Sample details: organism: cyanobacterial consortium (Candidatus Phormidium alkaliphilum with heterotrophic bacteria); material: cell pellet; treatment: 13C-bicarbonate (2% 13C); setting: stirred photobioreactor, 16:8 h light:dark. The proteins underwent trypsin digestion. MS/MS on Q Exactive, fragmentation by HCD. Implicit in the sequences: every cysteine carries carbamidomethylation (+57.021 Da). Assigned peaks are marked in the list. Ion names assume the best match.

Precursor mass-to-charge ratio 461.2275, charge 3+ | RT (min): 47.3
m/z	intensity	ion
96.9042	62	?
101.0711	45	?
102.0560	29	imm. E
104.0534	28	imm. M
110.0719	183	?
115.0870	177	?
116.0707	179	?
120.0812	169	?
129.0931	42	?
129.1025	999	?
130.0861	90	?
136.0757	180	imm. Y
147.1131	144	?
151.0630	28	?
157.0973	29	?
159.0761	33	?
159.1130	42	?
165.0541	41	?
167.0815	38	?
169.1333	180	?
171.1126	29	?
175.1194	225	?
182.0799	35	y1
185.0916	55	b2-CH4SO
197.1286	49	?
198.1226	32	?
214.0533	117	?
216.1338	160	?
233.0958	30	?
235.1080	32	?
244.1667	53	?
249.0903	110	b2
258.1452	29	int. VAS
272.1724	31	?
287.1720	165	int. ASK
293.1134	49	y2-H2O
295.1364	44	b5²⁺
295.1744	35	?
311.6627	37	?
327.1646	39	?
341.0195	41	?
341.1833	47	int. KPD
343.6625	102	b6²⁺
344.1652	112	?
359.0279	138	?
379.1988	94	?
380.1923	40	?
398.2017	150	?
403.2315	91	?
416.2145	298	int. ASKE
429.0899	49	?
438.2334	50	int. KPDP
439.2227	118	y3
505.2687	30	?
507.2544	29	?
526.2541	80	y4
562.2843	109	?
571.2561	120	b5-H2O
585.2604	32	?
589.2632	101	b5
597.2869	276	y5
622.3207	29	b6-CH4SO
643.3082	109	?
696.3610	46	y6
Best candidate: TM(ox)KPDPVASKEY - near certain
Elemental formula: C60H96N14O21S; Calculated monoisotopic mass: 1380.6595 Da; Error: +0.8 ppm; Share of listed intensity explained: 31%; Cleavages seen: 7 of 11; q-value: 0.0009; Neutral mass: 1380.661 Da; Order not shown by the fragments: T1-M2, K3-D5, K10-E11